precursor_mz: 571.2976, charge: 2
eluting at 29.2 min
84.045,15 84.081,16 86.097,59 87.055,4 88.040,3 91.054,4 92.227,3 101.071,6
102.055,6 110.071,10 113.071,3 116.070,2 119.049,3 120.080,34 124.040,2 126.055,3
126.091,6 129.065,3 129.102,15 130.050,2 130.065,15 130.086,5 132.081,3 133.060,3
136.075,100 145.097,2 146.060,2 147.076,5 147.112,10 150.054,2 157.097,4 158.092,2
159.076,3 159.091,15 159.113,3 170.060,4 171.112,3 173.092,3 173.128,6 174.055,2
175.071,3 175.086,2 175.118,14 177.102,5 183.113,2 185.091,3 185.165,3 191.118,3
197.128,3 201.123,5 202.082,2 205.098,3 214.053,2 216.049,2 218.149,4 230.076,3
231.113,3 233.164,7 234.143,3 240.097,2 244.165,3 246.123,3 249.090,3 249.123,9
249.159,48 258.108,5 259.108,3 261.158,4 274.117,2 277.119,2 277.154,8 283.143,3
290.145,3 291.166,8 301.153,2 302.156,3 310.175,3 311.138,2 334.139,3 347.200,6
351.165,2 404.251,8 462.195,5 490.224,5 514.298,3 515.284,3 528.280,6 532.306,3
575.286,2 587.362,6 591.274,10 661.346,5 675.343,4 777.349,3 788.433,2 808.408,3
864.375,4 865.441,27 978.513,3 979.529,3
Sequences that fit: {"YLGFEQIGSK": "secure"}
Modified residues: none; Molecular formula: C53H80N12O16; Monoisotopic mass: 1140.5815 Da; Precursor error: -0.8 ppm; Intensity explained: 61%; Protein: Lectin-22C (lectin-22C, B7YZU7); Position in protein: 136-145; Protein's organism: Drosophila melanogaster
Peaks accounted for:
147.112  y1
234.143  y2
291.166  y3
404.251  y4
532.306  y5
661.346  y6
808.408  y7
865.441  y8
978.513  y9
277.154  b2
129.102  y1-H2O
130.086  y1-NH3
514.298  y5-H2O
515.284  y5-NH3
249.159  a2
171.112  internal LG
177.102  internal GF-CO
205.098  internal GF
240.097  internal EQ-H2O
249.123  internal FE-CO
258.108  internal EQ
259.108  internal FE-H2O
277.119  internal FE
334.139  internal GFE
462.195  internal GFEQ
84.045  imm E-H2O
84.081  imm K-NH3
86.097  imm L/I
101.071  imm Q
102.055  imm E
120.080  imm F
136.075  imm Y

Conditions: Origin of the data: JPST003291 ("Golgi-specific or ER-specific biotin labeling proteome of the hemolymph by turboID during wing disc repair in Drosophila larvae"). The specimen is from Drosophila melanogaster. Sample details: material: larval hemolymph; genotype: fat body Mgat2-V5-TurboID (Golgi-targeted); treatment: wing disc ablation. Proteolysis: trypsin. The instrument in this experiment was Q Exactive; ions were fragmented by HCD.